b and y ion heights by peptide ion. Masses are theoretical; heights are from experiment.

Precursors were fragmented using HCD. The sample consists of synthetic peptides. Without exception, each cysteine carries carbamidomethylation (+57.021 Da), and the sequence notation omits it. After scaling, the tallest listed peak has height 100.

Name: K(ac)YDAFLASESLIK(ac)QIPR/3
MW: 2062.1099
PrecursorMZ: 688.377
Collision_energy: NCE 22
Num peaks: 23
272.1717 100 y2
342.2136 4 y5^2
385.2558 18 y3
398.7556 10 y6^2
426.2185 13 b7^2
455.2976 5 y7^2
469.7346 5 b8^2
498.8137 4 y8^2
513.3143 35 y4
520.2402 3 b4
577.7719 13 b10^2
667.3086 6 b5
683.4199 48 y5
775.9087 14 b13^2
780.3926 18 b6
796.5040 35 y6
839.9380 4 b14^2
851.4298 26 b7
896.4800 7 b15^2
996.6201 14 y8
1125.6626 5 y9
1154.5364 5 b10
1380.7046 13 b12

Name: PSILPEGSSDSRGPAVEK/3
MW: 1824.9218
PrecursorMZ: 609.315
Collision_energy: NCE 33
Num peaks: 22
147.1128 6 y1
185.0921 23 b2
276.1554 7 y2
298.1761 35 b3
375.2238 3 y3
411.2602 7 b4
422.2378 9 y8^2
595.2940 10 y12^2
600.3351 2 y6
659.8153 6 y13^2
690.8413 2 b14^2
708.3417 100 y14^2
764.8837 20 y15^2
821.4258 3 y16^2
843.4683 9 y8
864.9418 5 y17^2
958.4952 2 y9
1045.5272 3 y10
1132.5593 1 y11
1189.5808 9 y12
1318.6233 4 y13
1415.6761 5 y14

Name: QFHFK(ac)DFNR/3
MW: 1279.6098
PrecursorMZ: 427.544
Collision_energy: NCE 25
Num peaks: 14
175.1190 12 y1
218.6188 7 y3^2
276.1343 2 b2
289.1619 44 y2
361.1850 7 y5^2
413.1932 6 b3
434.7192 19 y6^2
436.2303 72 y3
503.2487 27 y7^2
551.2573 100 y4
560.2616 76 b4
576.7829 22 y8^2
721.3628 26 y5
868.4312 25 y6

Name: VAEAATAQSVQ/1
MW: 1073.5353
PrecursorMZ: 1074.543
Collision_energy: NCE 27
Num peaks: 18
147.0764 23 y1
171.1128 5 b2
246.1448 19 y2
300.1554 15 b3
333.1768 16 y3
371.1925 37 b4
442.2296 66 b5
461.2354 81 y4
532.2725 47 y5
543.2773 69 b6
614.3144 100 b7
633.3203 30 y6
704.3574 12 y7
742.3730 95 b8
775.3945 10 y8
829.4050 52 b9
904.4371 4 y9
928.4734 19 b10

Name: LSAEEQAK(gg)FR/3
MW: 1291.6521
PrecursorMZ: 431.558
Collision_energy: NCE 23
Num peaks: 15
175.1190 22 y1
201.1234 26 b2
318.1848 5 y4^2
322.1874 18 y2
401.2031 4 b4
446.7354 9 y6^2
511.2567 13 y7^2
546.7753 43 y8^2
564.3253 24 y3
590.2913 100 y9^2
635.3624 32 y4
658.3043 4 b6
763.4210 16 y5
892.4636 12 y6
1021.5061 3 y7

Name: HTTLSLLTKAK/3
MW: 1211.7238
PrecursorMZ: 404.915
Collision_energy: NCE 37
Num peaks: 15
147.1128 26 y1
218.1499 87 y2
224.1499 4 y4^2
239.1139 96 b2
270.6425 3 b5^2
280.6920 5 y5^2
340.1616 35 b3
346.2449 45 y3
447.2926 100 y4
453.2456 33 b4
540.2776 35 b5
560.3766 61 y5
653.3617 8 b6
673.4607 7 y6
760.4927 7 y7

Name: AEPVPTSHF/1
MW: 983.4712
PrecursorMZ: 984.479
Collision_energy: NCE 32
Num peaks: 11
201.0870 3 b2
298.1397 10 b3
303.1452 24 y2
390.1772 16 y3
397.2082 2 b4
491.2249 3 y4
588.2776 100 y5
682.3406 2 b7
687.3461 3 y6
784.3988 21 y7
819.3995 4 b8

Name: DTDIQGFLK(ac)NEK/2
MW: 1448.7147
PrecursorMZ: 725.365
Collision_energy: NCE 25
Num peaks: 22
147.1128 3 y1
217.0819 8 b2
276.1554 3 y2
332.1089 72 b3
390.1983 18 y3
445.1929 31 b4
503.2718 10 y8^2
559.8138 9 y9^2
560.3038 19 y4
573.2515 10 b5
617.3273 3 y10^2
630.2729 5 b6
673.3879 22 y5
777.3414 7 b7
820.4564 14 y6
877.4778 100 y7
890.4254 4 b8
1005.5364 69 y8
1060.5310 4 b9
1118.6205 8 y9
1233.6473 7 y10
1303.6165 1 b11

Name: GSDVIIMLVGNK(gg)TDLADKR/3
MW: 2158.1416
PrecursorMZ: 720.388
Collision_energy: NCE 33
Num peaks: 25
145.0608 11 b2
175.1190 33 y1
260.0877 86 b3
303.2139 100 y2
359.1561 81 b4
418.2408 11 y3
472.2402 35 b5
489.2780 11 y4
530.7909 11 y8^2
587.8124 11 y9^2
602.3621 31 y5
616.3231 73 y10^2
665.8573 61 y11^2
717.3890 22 y6
722.3994 34 y12^2
779.4007 18 b14^2
787.9196 76 y13^2
818.4366 45 y7
844.4616 89 y14^2
901.0037 38 y15^2
1060.5746 20 y8
1174.6174 12 y9
1231.6389 91 y10
1330.7074 35 y11
1443.7914 16 y12

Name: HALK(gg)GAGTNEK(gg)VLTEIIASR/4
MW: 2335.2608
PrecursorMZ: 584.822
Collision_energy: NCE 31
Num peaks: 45
175.1190 9 y1
209.1033 16 b2
223.6397 8 y4^2
262.1510 11 y2
280.1818 4 y5^2
282.6663 3 b4^2
311.1770 2 b5^2
322.1874 6 b3
333.1881 66 y3
346.6956 6 b6^2
375.2063 2 b7^2
395.2269 4 y7^2
425.7301 4 b8^2
445.8970 2 b11^3
446.2722 100 y4
478.9198 2 b12^3
482.7516 3 b9^2
496.2790 1 y12^3
516.6145 2 b13^3
547.2729 6 b10^2
550.2971 6 b14^3
559.3562 58 y5
564.3253 8 b4
572.6477 2 y15^3
593.3112 6 b15^3
621.3467 3 b5
622.3721 3 y10^2
668.3419 17 b11^2
688.3988 39 y6
692.3839 8 b6
717.8760 24 b12^2
721.3903 3 b19^3
743.9149 2 y12^2
749.4053 4 b7
774.4181 12 b13^2
789.4465 47 y7
822.9494 2 y14^2
824.9419 4 b14^2
850.4530 4 b8
889.4632 13 b15^2
902.5306 14 y8
946.0052 5 b16^2
964.4959 3 b9
1001.5990 4 y9
1093.5385 6 b10

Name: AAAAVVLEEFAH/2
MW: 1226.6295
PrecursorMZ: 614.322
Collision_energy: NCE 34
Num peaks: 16
143.0815 55 b2
156.0768 59 y1
214.1186 100 b3
227.1139 37 y2
285.1557 74 b4
373.1794 2 y6^2
374.1823 26 y3
384.2242 32 b5
483.2926 6 b6
503.2249 17 y4
632.2675 26 y5
745.3515 41 y6
844.4199 47 y7
943.4883 19 y8
1014.5255 8 y9
1085.5626 4 y10

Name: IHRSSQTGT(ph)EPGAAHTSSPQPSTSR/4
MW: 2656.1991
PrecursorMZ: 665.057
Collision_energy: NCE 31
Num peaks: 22
175.1190 5 y1
251.1503 11 b2
274.1454 23 y5^2
355.1906 12 b6^2
386.7010 16 y7^2
405.7145 15 b7^2
434.2252 13 b8^2
450.2307 7 y4
494.2428 13 y15^3
547.2834 100 y5
592.7864 8 y11^2
629.2778 7 b18^3
675.3420 6 y6
709.3740 13 b6
740.8606 81 y15^2
772.3948 36 y7
805.3819 12 y16^2
859.4268 15 y8
867.4431 18 b8
943.4131 8 b18^2
946.4589 35 y9
1047.5065 25 y10

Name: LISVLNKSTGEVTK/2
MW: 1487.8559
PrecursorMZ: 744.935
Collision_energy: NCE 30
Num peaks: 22
147.1128 17 y1
227.1754 48 b2
248.1605 28 y2
314.2074 37 b3
347.2289 9 y3
413.2758 22 b4
476.2715 7 y4
482.2589 12 y9^2
526.3599 7 b5
533.2930 18 y5
538.8010 45 y10^2
588.3351 24 y11^2
631.8512 52 y12^2
634.3406 24 y6
688.3932 21 y13^2
721.3727 100 y7
768.4978 15 b7
855.5298 7 b8
963.5106 95 y9
1076.5946 96 y10
1175.6631 22 y11
1262.6951 72 y12

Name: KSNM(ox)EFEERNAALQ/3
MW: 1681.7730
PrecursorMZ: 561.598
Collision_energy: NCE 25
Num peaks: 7
147.0764 51 y1
260.1605 12 y2
641.2800 2 b10^2
676.7986 11 b11^2
677.3088 6 y11^2
712.3171 62 b12^2
768.8592 100 b13^2